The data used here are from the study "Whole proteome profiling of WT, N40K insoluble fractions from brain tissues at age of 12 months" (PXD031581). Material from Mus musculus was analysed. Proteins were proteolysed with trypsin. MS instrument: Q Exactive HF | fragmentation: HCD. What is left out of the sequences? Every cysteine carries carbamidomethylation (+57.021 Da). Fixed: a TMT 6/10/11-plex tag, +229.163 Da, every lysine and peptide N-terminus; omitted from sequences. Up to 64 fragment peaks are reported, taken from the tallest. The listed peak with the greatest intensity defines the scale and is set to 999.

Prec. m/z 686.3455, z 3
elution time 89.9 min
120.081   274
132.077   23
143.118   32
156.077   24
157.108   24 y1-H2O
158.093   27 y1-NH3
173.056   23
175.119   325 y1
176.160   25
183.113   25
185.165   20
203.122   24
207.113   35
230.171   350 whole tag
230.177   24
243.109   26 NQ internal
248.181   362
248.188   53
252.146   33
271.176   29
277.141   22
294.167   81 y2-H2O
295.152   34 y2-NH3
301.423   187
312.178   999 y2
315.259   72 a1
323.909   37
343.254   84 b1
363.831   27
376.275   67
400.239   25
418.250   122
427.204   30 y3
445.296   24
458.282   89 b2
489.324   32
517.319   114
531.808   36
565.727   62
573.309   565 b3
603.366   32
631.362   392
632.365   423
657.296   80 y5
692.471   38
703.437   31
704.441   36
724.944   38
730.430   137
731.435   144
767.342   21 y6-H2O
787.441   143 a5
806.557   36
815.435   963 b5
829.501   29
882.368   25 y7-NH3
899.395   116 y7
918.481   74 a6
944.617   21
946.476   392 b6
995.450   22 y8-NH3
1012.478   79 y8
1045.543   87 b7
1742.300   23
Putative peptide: IDDLQ[+0.9840]MVLNQTEDHR
How sure: very strong, 98%
Chemical formula: C83[13C]4H142N23[15N]O31S
Calculated monoisotopic mass: 2056.0098 Da
Bond coverage: 11 of 14
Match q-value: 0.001
Measured neutral mass: 2056.015 Da
Stretches of unproven order: L4-Q5, N9-Q10, T11-E12